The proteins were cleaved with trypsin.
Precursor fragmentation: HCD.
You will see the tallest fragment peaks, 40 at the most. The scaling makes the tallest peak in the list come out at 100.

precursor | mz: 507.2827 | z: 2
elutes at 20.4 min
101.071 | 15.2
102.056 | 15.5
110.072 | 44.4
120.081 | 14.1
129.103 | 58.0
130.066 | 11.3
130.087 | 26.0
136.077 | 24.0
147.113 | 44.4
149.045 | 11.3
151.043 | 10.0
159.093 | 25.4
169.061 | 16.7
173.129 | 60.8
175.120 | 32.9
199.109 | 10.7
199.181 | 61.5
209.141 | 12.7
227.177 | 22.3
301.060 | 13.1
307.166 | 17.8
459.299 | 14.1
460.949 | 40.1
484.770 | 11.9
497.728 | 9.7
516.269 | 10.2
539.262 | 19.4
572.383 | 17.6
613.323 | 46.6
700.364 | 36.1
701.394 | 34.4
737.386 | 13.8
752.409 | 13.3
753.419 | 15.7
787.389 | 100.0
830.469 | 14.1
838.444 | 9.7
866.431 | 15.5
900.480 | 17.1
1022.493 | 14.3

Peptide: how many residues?
9 residues.

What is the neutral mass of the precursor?
Using (m/z − 1.00728) × 2, the mass is 1012.551 Da.

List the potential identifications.
LLSSPGFHR, high

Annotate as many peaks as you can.
- imm H, 110.072
- imm F, 120.081
- y1, 175.120
- a2, 199.181
- b2, 227.177
- y5^2, 307.166
- y4, 516.269
- y5, 613.323
- y6, 700.364
- y7, 787.389
- y8, 900.480

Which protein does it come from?
MIOREX complex component 7 (MRX7, P53869), residues 14 to 22.

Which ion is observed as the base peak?
The signal at m/z 787.389 corresponds to y7, namely the last 7 residues (SSPGFHR), charge 1+.

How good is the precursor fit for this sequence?
A theoretical m/z of 507.2800 puts the error at +5.4 ppm.

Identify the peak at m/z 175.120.
You are looking at y1 at m/z 175.120, which corresponds to the last residue (R), charge 1+.